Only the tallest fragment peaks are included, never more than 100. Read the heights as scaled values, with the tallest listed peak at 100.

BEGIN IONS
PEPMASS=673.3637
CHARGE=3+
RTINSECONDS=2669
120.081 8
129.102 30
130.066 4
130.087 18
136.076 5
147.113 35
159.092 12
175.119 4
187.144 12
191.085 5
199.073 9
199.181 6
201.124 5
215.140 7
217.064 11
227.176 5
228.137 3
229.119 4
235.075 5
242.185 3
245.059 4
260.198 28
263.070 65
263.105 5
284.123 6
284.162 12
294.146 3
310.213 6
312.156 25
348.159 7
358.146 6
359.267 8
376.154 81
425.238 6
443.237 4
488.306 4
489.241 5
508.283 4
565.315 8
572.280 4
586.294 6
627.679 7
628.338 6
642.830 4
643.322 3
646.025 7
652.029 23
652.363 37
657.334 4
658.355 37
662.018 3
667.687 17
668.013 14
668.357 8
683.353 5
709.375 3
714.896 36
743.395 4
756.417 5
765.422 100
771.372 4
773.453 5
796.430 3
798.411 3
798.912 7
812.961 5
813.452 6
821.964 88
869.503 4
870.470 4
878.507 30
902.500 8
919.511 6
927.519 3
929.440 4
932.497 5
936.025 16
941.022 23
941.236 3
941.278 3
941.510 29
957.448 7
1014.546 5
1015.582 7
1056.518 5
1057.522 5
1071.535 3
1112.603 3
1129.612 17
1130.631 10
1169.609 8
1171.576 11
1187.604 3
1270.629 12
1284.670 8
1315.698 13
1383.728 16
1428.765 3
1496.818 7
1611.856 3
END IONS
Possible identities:
1) M(ox)DLLTLWNLEREEVLK (99%)
Elemental formula: C90H148N22O28S
Calculated monoisotopic mass: 2017.0554 Da
Intensity explained: 73%
Backbone bonds with an ion: 14 of 15
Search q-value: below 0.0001
Protein match: Ornithine carbamoyltransferase (argF, Q6LZS1)
Species: Methanococcus maripaludis
Peak identities: 129.102: y1-H2O | 130.087: y1-NH3 | 147.113: y1 | 159.092: imm W | 187.144: internal-LT-CO | 199.073: b2-CH4SO | 199.181: internal-LL-CO | 201.124: internal-DL-CO | 215.140: internal-LT | 227.176: internal-LL | 228.137: internal-NL | 229.119: internal-DL | 235.075: a2 | 242.185: y2-H2O | 245.059: b2-H2O | 260.198: y2 | 263.070: b2 | 312.156: b3-CH4SO | 348.159: a3 | 358.146: b3-H2O | 359.267: y3 | 376.154: b3 | 425.238: b4-CH4SO | 443.237: y7-NH3²⁺ | 488.306: y4 | 489.241: b4 | 565.315: y9²⁺ | 572.280: b5-H2O | 652.029: precursor-CH4SO³⁺ | 652.363: precursor-CH4SO³⁺ 13C | 658.355: y10²⁺ | 667.687: precursor-NH3³⁺ | 714.896: y11²⁺ | 756.417: y6-NH3 | 765.422: y12²⁺ | 773.453: y6 | 812.961: y13-H2O²⁺ | 813.452: y13-NH3²⁺ | 821.964: y13²⁺ | 869.503: y14-H2O²⁺ | 878.507: y14²⁺ | 902.500: y7 | 936.025: y15²⁺ | 1015.582: y8 | 1112.603: y9-NH3 | 1129.612: y9 | 1315.698: y10 | 1383.728: b11-H2O

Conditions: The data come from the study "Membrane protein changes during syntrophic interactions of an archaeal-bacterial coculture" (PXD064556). The study covers Nitratidesulfovibrio vulgaris str. Hildenborough and Methanococcus maripaludis S2. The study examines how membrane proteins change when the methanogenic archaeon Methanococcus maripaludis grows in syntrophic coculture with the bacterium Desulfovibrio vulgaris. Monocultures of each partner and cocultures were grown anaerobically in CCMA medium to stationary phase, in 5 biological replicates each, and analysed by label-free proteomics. Sample details: treatment: monoculture; material: whole cells; medium: CCMA medium, anaerobic, 37 °C; time: stationary phase. The sample was digested using trypsin. Fragment spectra were generated by HCD and measured on Orbitrap Exploris 480.